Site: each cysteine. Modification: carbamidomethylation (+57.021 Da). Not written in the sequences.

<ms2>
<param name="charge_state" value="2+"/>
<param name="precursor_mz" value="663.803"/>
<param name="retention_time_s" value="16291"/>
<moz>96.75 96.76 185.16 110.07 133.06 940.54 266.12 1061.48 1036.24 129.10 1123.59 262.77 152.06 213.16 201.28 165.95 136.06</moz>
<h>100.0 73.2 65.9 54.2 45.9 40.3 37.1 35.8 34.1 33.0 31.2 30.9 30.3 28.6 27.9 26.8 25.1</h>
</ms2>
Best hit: HQGPTSSSDTGPR (confidence 60%); alternatively none of these (confidence 40%)
Measured neutral mass: 1325.591 Da
Ion assignments:
110.07,immonium H
266.12,b2
1061.48,y11

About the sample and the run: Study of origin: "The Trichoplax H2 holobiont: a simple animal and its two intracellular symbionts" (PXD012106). Organism: Trichoplax sp. H2. The sample: material: whole animals. Proteolytic enzyme: trypsin. Fragmentation: HCD; instrument: Q Exactive.